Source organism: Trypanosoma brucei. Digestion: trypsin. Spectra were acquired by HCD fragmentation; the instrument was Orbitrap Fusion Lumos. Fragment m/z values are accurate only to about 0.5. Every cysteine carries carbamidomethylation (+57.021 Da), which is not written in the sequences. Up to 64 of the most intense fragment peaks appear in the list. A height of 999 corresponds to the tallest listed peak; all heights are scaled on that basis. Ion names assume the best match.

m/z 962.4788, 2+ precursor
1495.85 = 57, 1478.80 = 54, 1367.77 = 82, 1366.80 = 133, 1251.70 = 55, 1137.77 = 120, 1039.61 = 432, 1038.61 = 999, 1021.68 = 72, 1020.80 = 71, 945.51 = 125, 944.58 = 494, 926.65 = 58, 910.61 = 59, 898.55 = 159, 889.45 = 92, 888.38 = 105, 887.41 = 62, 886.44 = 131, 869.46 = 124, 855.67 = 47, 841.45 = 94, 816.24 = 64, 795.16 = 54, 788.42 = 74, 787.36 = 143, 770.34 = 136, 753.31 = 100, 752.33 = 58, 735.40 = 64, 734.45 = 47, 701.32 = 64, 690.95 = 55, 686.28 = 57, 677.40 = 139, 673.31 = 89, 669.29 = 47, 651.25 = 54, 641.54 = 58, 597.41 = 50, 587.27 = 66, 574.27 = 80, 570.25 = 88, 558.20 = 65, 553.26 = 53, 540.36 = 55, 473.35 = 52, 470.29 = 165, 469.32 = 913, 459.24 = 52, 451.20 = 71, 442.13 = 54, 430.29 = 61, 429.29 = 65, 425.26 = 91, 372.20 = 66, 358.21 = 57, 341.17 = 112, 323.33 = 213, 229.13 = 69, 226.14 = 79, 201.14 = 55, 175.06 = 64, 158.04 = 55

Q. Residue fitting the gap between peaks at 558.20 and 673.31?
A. The separation is 115.11, consistent with aspartate (D) at residue mass 115.03.

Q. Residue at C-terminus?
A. Lysine [K].

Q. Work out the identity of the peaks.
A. 372.20 (y(3)) | 469.32 (y(4)) | 597.41 (y(5)) | 1038.61 (y(9)) | 1137.77 (y(10)) | 1251.70 (y(11)) | 1366.80 (y(12)) | 1495.85 (y(13)) | 201.14 (b(2)) | 429.29 (b(4)) | 558.20 (b(5)) | 673.31 (b(6)) | 787.36 (b(7)) | 886.44 (b(8)) | 1478.80 (y(13)-NH3) | 540.36 (b(5)-H2O) | 770.34 (b(7)-NH3) | 869.46 (b(8)-NH3) | 470.29 (y(4) isotope) | 788.42 (b(7) isotope) | 887.41 (b(8) isotope) | 1039.61 (y(9) isotope) | 1367.77 (y(12) isotope)

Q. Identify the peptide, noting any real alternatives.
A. VTNNEDNVPENTQPPKK
Probability: 0.99